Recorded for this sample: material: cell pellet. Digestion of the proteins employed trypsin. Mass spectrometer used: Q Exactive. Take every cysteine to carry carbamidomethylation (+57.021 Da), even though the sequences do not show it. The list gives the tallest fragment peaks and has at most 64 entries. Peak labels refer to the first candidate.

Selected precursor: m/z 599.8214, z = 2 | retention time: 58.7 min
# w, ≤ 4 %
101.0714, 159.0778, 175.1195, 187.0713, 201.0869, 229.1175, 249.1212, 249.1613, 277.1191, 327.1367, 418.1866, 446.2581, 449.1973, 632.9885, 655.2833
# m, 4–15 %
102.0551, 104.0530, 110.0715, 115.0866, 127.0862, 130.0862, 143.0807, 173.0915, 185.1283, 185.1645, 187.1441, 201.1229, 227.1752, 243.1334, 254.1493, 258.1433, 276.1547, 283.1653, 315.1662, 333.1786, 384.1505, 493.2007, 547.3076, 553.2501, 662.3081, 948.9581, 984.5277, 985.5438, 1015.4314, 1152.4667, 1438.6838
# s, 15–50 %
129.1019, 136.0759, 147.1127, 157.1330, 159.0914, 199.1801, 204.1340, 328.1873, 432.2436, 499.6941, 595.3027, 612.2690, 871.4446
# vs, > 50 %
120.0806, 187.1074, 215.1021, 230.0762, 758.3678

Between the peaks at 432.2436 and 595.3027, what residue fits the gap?
The difference is 163.0591, which corresponds to tyrosine (Y), residue mass 163.0633.

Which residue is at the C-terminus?
It is lysine (K).

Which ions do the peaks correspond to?
m/z 187.1074: a2
m/z 758.3678: y6
m/z 215.1021: b2
m/z 129.1019: y1-H2O
m/z 871.4446: y7
m/z 595.3027: y5
m/z 199.1801: int. LL-CO
m/z 328.1873: b3
m/z 136.0759: Imm-Y
m/z 147.1127: y1
m/z 432.2436: y4
m/z 258.1433: y2-H2O
m/z 227.1752: int. LL
m/z 102.0551: Imm-E
m/z 130.0862: y1-NH3
m/z 201.1229: int. VE-CO
m/z 276.1547: y2
m/z 984.5277: y8
m/z 229.1175: int. VE

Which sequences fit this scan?
DVLLYYGVEK
Confidence in the match: 99%

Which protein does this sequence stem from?
Cadherin-like beta-sandwich-like domain-containing protein (HMPREF9195_01544, A0AA87TEJ3, Treponema medium), residues 853 to 862.

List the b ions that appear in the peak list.
b2 and b3.

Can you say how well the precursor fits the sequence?
Theoretical m/z = 599.8213, thus error = +0.1 ppm.